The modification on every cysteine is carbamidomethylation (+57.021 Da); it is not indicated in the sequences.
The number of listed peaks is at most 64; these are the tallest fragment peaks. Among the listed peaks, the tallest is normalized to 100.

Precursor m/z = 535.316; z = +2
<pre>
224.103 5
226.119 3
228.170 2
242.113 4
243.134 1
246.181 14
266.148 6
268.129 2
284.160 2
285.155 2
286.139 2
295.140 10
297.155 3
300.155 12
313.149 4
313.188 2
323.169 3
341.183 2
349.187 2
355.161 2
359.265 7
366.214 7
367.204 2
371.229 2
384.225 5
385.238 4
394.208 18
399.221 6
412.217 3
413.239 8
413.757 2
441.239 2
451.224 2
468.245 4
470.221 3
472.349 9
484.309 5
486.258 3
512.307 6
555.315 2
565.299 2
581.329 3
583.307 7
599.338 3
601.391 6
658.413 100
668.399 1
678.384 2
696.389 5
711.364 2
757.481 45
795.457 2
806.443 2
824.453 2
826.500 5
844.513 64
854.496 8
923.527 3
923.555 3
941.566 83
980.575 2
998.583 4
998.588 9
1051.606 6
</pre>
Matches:
1. AGPSVGELIVK (0.99)
Calculated mass: 1068.6179 Da
Intensity explained: 85%
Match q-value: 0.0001
Measured neutral mass: 1068.617 Da
Fragment assignments:
<pre>
224.103 5 (int(GPS-18))
226.119 3 (b3)
228.170 2 (y2-18)
242.113 4 (int(GPS))
243.134 1 (int(EL))
246.181 14 (y2)
266.148 6 (int(PSV-18))
268.129 2 (int(VGE-18))
284.160 2 (int(PSV))
285.155 2 (a4)
286.139 2 (int(VGE))
295.140 10 (b4-18)
297.155 3 (none)
300.155 12 (int(GEL))
313.149 4 (b4)
313.188 2 (none)
323.169 3 (none)
341.183 2 (int(GPSV))
349.187 2 (none)
355.161 2 (none)
359.265 7 (y3)
366.214 7 (none)
367.204 2 (none)
371.229 2 (none)
384.225 5 (a5)
385.238 4 (none)
394.208 18 (b5-18)
399.221 6 (int(VGEL))
412.217 3 (b5)
413.239 8 (int(GELI))
413.757 2 (y8-18^2)
441.239 2 (none)
451.224 2 (none)
468.245 4 (none)
470.221 3 (int(PSVGE))
472.349 9 (y4)
484.309 5 (none)
486.258 3 (none)
512.307 6 (none)
555.315 2 (none)
565.299 2 (none)
581.329 3 (none)
583.307 7 (int(PSVGEL))
599.338 3 (none)
601.391 6 (y5)
658.413 100 (y6)
668.399 1 (none)
678.384 2 (none)
696.389 5 (none)
711.364 2 (b8)
757.481 45 (y7)
795.457 2 (none)
806.443 2 (b9-18)
824.453 2 (b9)
826.500 5 (y8-18)
844.513 64 (y8)
854.496 8 (none)
923.527 3 (b10)
923.555 3 (y9-18)
941.566 83 (y9)
980.575 2 (y10-18)
998.583 4 (none)
998.588 9 (y10)
1051.606 6 (none)
</pre>

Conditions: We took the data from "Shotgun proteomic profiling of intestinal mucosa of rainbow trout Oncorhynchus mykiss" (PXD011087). Material from Oncorhynchus mykiss was analysed. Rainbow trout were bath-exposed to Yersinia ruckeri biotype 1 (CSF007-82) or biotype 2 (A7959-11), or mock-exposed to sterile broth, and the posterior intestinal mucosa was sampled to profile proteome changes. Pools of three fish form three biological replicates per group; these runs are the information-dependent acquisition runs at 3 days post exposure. Sample details: material: posterior intestinal mucosa; treatment: mock exposure (sterile tryptic soya broth); time: 3 days post exposure; extract: FASP tryptic digest. enzyme=trypsin. Acquisition instrument: TripleTOF 5600.